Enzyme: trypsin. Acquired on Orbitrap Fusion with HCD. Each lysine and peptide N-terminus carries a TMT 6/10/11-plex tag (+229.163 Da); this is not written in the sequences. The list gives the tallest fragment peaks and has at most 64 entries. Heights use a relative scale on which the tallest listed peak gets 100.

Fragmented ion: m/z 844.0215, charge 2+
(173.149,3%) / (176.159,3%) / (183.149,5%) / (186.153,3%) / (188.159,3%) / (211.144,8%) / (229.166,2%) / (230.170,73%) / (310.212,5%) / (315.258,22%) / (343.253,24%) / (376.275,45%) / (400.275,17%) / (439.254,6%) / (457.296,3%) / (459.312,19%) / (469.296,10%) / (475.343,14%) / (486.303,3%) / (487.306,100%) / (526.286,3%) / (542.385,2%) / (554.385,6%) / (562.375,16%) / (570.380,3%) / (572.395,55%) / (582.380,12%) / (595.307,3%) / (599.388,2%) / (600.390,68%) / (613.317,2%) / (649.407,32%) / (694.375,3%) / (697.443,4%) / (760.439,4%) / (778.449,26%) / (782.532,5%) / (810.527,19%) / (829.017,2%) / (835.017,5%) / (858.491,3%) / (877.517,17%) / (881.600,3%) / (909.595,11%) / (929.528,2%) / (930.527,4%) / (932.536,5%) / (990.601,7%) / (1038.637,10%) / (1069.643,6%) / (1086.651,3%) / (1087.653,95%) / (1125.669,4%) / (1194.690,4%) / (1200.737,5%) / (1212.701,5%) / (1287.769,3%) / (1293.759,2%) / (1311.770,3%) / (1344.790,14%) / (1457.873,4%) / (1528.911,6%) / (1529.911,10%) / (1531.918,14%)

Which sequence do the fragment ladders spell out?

A precursor at m/z 844.0215 with charge 2+ means a neutral mass of 1686.028 Da.

Here is the y series, read from the C-terminus and starting from water plus a proton (19.018):
y1 376.275: +357.257 = K(+229.16)
y2 475.343: +99.068 = V
y3 562.375: +87.032 = S
y4 649.407: +87.032 = S
y5 778.449: +129.042 = E
y6 877.517: +99.068 = V
y7 990.601: +113.084 = L/I
y8 1087.653: +97.052 = P
y9 1200.737: +113.084 = L/I
y10 1287.769: +87.032 = S
y11 1344.790: +57.021 = G
Final y -> MH+: 342.25 = L/I with the terminal +229.16

b series from the N-terminal end, starting value H+ (1.007):
b1 343.253: +342.246 = L/I with the terminal +229.16
b2 400.275: +57.022 = G
b3 487.306: +87.031 = S
b4 600.390: +113.084 = L/I
b5 697.443: +97.053 = P
b6 810.527: +113.084 = L/I
b7 909.595: +99.068 = V
b8 1038.637: +129.042 = E
b9 1125.669: +87.032 = S
b10 1212.701: +87.032 = S
b11 1311.770: +99.069 = V
Last b ion to MH+ minus water: 357.26 = K(+229.16)

The peptide IGSIPLVESSVK is the match, with a theoretical mass of 1686.033 Da. The steps do not tell L from I, so the letters chosen there are not shown by the ladders.

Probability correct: 99%
Ion assignments: [(183.149, "int. IP-CO"), (211.144, "int. IP"), (230.170, "whole tag"), (310.212, "int. PLV"), (315.258, "a1"), (343.253, "b1"), (376.275, "y1"), (400.275, "b2"), (439.254, "int. PLVE"), (459.312, "a3"), (469.296, "b3-H2O"), (475.343, "y2"), (487.306, "b3"), (526.286, "int. PLVES"), (562.375, "y3"), (572.395, "a4"), (582.380, "b4-H2O"), (600.390, "b4"), (613.317, "int. PLVESS"), (649.407, "y4"), (697.443, "b5"), (760.439, "y5-H2O"), (778.449, "y5"), (782.532, "a6"), (810.527, "b6"), (835.017, "p-H2O^2"), (877.517, "y6"), (881.600, "a7"), (909.595, "b7"), (990.601, "y7"), (1038.637, "b8"), (1069.643, "y8-H2O"), (1087.653, "y8"), (1125.669, "b9"), (1194.690, "b10-H2O"), (1200.737, "y9"), (1212.701, "b10"), (1287.769, "y10"), (1293.759, "b11-H2O"), (1311.770, "b11"), (1344.790, "y11")]